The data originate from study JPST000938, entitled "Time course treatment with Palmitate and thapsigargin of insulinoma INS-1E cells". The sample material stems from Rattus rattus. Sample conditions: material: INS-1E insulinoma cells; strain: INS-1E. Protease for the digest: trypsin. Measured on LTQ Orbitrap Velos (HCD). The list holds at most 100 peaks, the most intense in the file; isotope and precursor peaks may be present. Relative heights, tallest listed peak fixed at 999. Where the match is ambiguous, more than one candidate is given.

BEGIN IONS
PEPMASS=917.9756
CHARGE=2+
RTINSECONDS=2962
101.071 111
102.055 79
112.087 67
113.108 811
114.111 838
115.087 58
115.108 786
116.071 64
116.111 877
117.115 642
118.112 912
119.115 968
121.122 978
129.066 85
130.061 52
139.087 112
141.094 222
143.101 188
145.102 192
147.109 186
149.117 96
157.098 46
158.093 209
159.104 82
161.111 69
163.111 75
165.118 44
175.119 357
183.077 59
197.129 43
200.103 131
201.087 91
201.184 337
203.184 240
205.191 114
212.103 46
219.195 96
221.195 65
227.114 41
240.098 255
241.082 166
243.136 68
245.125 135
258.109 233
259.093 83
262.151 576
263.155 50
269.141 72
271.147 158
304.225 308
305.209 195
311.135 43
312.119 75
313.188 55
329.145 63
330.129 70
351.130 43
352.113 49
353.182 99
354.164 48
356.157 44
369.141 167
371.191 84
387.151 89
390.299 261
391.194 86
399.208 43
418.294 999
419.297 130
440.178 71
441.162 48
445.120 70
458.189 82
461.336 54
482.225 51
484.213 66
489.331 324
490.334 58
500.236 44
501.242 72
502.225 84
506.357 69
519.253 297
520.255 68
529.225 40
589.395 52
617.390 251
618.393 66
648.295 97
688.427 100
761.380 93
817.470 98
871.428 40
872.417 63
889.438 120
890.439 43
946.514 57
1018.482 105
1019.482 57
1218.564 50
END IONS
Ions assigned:
b1 418.294
reporter ion 121.122
reporter ion 119.115
reporter ion 118.112
reporter ion 116.111
reporter ion 114.111
reporter ion 113.108
reporter ion 115.108
reporter ion 117.115
y2 262.151
y1 175.119
b2 489.331
y4 519.253
a1 390.299
int EQ-H2O 240.098
b3 617.390
int EQ 258.109
y1-NH3 158.093
tag ion 305.209
int EEQ-H2O 369.141
int EE-H2O 241.082
y2-NH3 245.125
int AQ 200.103
b1 13C 419.297
y7 889.438
immonium Q 101.071
y8 1018.482
b4 688.427
int EQL-H2O 353.182
b5 817.470
y5 648.295
y6 761.380
int AE 201.087
int EEQ 387.151
y3 391.194
y4-NH3 502.225
int EQL 371.191
int EE 259.093
int QAEE 458.189
immonium E 102.055
int AEE-H2O 312.119
y4-H2O 501.242
int AEE 330.129
y4 13C 520.255
int LE 243.136
immonium R-NH3 112.087
b3 13C 618.393
y7-NH3 872.417
int QAE 329.145
int AE-H2O 183.077
b2 13C 490.334
b6 946.514
y8 13C 1019.482
a2 461.336
a3 589.395
y2 13C 263.155
y10 1218.564
int EEQL 500.236
y7 13C 890.439
int QAE-H2O 311.135
y7-H2O 871.428
Possible peptides:
- (itraq8)-LAQAEEQLEQESR (confidence 99%)
Modified residues: an iTRAQ 8-plex tag on the N-terminus
Elemental formula: C69[13C]7H127N22[15N]O29
Mass error: -0.5 ppm